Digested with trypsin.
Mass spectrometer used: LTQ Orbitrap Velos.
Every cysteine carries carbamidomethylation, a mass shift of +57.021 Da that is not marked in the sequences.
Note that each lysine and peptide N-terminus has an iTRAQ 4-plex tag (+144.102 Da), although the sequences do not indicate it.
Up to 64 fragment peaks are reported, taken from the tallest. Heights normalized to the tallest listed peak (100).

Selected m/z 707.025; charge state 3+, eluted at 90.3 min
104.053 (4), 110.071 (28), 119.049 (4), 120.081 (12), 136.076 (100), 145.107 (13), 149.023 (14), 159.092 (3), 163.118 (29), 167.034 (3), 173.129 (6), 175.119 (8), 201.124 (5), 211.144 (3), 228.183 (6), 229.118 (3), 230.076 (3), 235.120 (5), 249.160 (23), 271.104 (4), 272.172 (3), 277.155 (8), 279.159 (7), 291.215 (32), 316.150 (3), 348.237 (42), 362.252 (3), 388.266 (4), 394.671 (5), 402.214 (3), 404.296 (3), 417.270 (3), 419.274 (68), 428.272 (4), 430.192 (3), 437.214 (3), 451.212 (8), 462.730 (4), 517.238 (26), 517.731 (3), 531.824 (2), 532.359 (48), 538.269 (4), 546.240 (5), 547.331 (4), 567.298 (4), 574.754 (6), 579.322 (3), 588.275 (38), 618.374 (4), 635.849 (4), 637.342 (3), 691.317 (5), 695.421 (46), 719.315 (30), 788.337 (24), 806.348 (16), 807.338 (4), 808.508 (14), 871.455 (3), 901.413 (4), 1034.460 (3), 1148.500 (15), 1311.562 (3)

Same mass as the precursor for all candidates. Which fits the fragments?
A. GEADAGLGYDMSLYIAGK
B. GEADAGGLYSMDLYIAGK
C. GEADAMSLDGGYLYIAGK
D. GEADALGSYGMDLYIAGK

Option: C; peptide: GEADAMSLDGGYLYIAGK. Matching the b and y ions to the spectrum gives 10 for A, 10 for B, 14 for C and 10 for D.

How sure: 99%
What each peak is:
104.053  imm M
136.076  imm Y
173.129  internal SL-CO
201.124  internal SL
229.118  internal LD
230.076  internal DGG
249.160  internal YL-CO
277.155  internal YL
291.215  y1
316.150  internal SLD
348.237  y2
402.214  b3
419.274  y3
517.238  b4
532.359  y4
588.275  b5
691.317  a6
695.421  y5
719.315  b6
788.337  b7-H2O
806.348  b7
808.508  y6
901.413  b8-H2O
1034.460  b9
1148.500  b11
1311.562  b12